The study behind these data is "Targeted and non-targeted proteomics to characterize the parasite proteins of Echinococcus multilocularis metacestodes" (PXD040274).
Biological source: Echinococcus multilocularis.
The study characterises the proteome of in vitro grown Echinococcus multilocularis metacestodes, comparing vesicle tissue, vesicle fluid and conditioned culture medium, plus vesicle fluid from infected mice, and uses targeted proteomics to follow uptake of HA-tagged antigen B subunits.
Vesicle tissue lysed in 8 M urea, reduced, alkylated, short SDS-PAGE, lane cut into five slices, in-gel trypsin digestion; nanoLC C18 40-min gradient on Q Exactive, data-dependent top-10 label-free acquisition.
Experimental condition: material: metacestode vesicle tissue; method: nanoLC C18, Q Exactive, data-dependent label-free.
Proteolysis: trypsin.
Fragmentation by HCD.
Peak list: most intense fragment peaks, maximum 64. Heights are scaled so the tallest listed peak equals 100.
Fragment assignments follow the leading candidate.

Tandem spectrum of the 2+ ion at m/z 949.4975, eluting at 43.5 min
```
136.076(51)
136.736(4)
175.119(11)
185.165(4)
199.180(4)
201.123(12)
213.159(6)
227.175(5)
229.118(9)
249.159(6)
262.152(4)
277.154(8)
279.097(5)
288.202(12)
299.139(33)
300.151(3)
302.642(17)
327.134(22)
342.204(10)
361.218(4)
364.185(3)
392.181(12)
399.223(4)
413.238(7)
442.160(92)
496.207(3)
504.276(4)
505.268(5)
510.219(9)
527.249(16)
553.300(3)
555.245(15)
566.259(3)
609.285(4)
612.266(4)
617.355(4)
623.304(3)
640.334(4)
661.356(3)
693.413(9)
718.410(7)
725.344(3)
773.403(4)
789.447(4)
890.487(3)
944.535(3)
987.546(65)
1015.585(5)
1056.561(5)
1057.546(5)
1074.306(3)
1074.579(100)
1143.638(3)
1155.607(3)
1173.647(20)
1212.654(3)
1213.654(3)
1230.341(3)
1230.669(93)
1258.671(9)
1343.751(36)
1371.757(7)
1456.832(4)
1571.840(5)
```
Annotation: 1074.58: y(10) | 1230.67: y(12) | 442.16: b(3) | 987.55: y(9) | 136.08: imm(Y) | 1343.75: y(13) | 299.14: a(2) | 327.13: b(2) | 1173.65: y(11) | 527.25: a(4) | 555.25: b(4) | 288.20: y(2) | 201.12: internal LS | 392.18: internal YDI | 175.12: y(1) | 342.20: internal DIL | 229.12: internal DI | 718.41: y(6) | 505.27: internal YDIL | 227.18: internal IL | 1056.56: y(10)-H2O | 279.10: internal YD | 1057.55: y(10)-NH3 | 789.45: y(7) | 199.18: internal IL-CO | 399.22: internal DILG | 617.36: y(5) | 1456.83: y(14) | 504.28: y(4) | 725.34: b(6) | 890.49: y(8) | 1213.65: y(12)-NH3 | 1212.65: y(12)-H2O
Likeliest peptide: YYDILGVSPTATLSEIR 0.99
Precursor error: -1.5 ppm; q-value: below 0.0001; Measured neutral mass: 1896.980 Da; Order not shown by the fragments: S14-E15